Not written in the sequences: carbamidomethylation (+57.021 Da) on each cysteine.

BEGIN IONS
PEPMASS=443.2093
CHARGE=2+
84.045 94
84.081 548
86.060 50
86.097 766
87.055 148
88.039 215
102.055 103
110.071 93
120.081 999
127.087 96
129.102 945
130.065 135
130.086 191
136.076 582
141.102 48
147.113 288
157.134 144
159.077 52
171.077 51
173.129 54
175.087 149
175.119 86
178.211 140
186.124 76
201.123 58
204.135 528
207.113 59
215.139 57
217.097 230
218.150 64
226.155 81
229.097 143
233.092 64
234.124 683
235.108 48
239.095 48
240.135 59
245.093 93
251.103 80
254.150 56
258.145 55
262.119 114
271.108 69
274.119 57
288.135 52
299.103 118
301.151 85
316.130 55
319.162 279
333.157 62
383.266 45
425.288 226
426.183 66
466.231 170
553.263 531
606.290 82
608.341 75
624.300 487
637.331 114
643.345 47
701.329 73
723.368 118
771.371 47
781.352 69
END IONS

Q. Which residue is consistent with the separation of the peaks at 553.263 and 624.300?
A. The gap comes to 71.037. The residue that fits is alanine (A), residue mass 71.037.

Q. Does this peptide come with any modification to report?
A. Yes, the peptide bears deamidation on N6.

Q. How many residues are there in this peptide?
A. The peptide has 8 residues.

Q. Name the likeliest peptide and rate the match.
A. NFASFN(deam)GK
Assignment confidence: 0.99

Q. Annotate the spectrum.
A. imm K-NH3 = 84.081; a(1)+ = 87.055; imm F = 120.081; y(1)-H2O+ = 129.102; y(1)-NH3+ = 130.086; y(1)+ = 147.113; int. AS = 159.077; y(2)-H2O+ = 186.124; y(2)+ = 204.135; int. SF-CO = 207.113; int. SF-H2O = 217.097; a(2)+ = 234.124; int. SF = 235.108; b(2)-NH3+ = 245.093; b(2)+ = 262.119; y(3)-H2O+ = 301.151; b(3)-NH3+ = 316.130; y(3)+ = 319.162; b(3)+ = 333.157; y(4)+ = 466.231; y(5)+ = 553.263; y(6)-H2O+ = 606.290; y(6)+ = 624.300; y(7)+ = 771.371